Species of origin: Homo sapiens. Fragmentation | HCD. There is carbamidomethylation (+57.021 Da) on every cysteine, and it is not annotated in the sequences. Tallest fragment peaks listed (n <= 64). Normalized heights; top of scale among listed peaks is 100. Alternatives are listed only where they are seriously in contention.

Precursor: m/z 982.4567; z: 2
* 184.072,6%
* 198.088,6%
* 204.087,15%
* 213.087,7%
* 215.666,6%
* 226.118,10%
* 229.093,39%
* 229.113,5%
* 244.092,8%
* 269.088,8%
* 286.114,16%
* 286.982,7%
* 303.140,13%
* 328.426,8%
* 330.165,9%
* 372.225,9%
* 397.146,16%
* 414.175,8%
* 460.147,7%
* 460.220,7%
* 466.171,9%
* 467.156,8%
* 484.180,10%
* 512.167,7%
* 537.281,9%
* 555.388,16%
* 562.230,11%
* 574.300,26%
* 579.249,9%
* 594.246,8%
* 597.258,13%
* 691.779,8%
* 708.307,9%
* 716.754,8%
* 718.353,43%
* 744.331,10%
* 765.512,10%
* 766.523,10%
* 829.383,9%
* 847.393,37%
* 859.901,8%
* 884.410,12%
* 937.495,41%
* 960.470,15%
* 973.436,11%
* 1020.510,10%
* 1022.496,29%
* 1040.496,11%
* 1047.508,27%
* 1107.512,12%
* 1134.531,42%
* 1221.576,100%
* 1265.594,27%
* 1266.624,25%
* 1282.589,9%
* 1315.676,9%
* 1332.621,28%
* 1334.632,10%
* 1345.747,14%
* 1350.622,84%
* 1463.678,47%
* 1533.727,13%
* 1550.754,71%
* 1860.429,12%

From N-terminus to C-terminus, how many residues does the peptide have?
Number of residues: 19.

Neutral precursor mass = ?
With 1.00728 as the proton mass, (m/z − 1.00728) × 2 = 1962.899 Da.

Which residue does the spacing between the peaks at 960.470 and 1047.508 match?
That is a gap of 87.038, so it matches serine (S) (residue mass 87.032).

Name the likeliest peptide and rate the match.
{"NNGQSLESSSLEGSHVGVY": "99%"}

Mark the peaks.
574.300 y5
718.353 y7 +GS
847.393 y8 +E
960.470 y9 +L
1047.508 y10 +S
1134.531 y11 +S
1221.576 y12 +S
1350.622 y13 +E
1463.678 y14 +L
1550.754 y15 +S
229.093 b2 +NN
286.114 b3 +G
414.175 b4 +Q
829.383 y8-H2O
1332.621 y13-H2O
859.901 y17-NH3++
269.088 b3-NH3
397.146 b4-NH3
484.180 b5-NH3
597.258 b6-NH3
973.436 parent-H2O++
330.165 int SLE